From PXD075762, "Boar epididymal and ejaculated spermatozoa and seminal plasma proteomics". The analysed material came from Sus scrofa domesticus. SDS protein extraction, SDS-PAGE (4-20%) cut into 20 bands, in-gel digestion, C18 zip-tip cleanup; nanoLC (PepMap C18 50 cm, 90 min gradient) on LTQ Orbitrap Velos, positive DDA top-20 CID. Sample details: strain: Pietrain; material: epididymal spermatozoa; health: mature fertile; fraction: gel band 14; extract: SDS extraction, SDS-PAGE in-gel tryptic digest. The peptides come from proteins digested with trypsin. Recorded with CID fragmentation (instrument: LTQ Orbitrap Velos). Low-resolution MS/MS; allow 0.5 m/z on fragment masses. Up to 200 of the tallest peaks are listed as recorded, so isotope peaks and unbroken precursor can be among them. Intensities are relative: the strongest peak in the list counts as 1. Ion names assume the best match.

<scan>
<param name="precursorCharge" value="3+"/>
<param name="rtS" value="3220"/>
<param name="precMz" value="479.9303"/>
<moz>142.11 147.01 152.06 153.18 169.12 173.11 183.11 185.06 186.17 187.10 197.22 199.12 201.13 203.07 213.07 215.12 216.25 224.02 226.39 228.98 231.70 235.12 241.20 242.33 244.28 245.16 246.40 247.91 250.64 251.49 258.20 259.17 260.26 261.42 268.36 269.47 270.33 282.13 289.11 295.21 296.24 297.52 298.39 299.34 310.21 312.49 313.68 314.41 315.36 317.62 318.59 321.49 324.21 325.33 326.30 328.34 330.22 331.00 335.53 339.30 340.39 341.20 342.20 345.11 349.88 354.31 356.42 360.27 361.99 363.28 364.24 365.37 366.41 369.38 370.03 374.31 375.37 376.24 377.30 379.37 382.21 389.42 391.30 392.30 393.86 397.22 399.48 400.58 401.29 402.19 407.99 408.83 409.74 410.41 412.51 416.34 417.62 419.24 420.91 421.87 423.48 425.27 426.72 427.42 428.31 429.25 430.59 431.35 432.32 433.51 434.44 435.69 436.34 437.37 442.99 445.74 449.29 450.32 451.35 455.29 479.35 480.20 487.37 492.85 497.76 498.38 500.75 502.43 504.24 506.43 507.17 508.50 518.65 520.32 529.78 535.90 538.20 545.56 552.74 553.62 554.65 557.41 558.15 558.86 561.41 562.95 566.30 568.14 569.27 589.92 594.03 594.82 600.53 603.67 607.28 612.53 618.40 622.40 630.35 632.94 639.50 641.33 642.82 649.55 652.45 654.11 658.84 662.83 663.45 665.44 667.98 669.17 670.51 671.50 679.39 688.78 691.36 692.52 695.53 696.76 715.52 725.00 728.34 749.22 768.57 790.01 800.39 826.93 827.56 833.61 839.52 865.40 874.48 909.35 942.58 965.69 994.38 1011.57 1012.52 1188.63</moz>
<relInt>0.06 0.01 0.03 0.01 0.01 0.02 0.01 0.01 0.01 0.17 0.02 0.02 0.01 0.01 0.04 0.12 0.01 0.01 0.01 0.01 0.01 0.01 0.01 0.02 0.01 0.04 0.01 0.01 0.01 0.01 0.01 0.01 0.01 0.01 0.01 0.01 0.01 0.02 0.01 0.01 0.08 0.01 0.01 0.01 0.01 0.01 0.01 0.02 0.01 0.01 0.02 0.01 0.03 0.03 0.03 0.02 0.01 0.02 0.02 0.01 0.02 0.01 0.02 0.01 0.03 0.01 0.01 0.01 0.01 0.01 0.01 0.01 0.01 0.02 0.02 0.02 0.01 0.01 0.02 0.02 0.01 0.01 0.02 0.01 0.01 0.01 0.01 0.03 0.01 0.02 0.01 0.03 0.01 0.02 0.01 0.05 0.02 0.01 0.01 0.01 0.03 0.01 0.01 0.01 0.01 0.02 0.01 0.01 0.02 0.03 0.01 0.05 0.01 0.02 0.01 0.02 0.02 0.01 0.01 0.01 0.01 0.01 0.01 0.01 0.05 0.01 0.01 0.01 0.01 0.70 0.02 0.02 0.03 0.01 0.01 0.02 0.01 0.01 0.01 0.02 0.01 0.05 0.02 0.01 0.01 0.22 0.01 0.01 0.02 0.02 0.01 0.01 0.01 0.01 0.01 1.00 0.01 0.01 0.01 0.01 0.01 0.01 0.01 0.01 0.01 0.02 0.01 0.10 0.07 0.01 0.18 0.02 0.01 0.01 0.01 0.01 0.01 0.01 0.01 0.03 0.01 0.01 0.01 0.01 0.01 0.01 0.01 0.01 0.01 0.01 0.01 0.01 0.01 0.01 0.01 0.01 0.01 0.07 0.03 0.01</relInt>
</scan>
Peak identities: 187.10: a2; 215.12: b2; 296.24: b3-H2O; 400.58: y6 2+; 432.32: b8-H2O 2+; 506.43: y8 2+; 557.41: y4; 562.95: y9 2+; 589.92: b10 2+; 612.53: y10 2+; 662.83: y11 2+; 1011.57: y8; 1012.52: y8 iso1
Possible peptides:
1. LTVLPDELC(cam)HLK: 0.99
Elemental formula: C64H108N16O19S
Monoisotopic mass: 1436.7697 Da
Intensity explained: 50%
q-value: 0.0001
Measured neutral mass: 1436.769 Da
Order taken from the database: P5-D6, E7-L8, C9-H10, L11-K12